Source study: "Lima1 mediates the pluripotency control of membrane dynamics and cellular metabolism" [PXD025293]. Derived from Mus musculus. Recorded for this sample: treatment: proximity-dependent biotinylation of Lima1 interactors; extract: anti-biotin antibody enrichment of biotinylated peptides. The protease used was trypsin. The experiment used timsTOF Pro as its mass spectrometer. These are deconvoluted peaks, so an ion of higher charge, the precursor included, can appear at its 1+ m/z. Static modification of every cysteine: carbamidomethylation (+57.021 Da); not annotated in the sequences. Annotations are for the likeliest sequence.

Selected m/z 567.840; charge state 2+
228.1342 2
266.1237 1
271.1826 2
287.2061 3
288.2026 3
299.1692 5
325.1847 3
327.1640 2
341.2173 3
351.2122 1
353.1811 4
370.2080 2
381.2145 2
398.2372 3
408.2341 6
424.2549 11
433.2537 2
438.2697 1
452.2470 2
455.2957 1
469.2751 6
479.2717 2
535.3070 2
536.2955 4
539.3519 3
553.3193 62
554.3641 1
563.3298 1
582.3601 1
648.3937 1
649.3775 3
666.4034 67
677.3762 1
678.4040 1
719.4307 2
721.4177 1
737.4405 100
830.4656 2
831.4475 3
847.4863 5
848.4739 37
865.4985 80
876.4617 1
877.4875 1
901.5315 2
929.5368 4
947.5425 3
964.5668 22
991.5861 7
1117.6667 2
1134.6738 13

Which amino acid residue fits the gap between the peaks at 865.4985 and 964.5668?
The residue matching the gap of 99.0683 is valine (V), residue mass 99.0684.

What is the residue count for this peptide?
Peptide length = 11 residues.

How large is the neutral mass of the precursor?
Using (m/z − 1.00728) × 2, the mass is 1133.665 Da.

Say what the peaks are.
- 288.2026: y2
- 553.3193: y5
- 666.4034: y6
- 737.4405: y7
- 865.4985: y8
- 433.2537: y8^2
- 964.5668: y9
- 398.2372: b4
- 469.2751: b5
- 582.3601: b6
- 408.2341: y3-NH3
- 479.2717: y4-NH3
- 536.2955: y5-NH3
- 649.3775: y6-NH3
- 848.4739: y8-NH3
- 947.5425: y9-NH3
- 381.2145: b4-NH3
- 452.2470: b5-NH3
- 554.3641: a6
- 1134.6738: p
- 228.1342: internal VQ
- 266.1237: internal GAH
- 299.1692: internal VQA
- 341.2173: internal LVQ
- 370.2080: internal QALG

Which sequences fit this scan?
GLVQALGAHLR
Match probability: 0.99

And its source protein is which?
C-1-tetrahydrofolate synthase, cytoplasmic (Mthfd1, Q922D8), residues 392 to 402.

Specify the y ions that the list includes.
y2, y5, y6, y7, y8 and y9.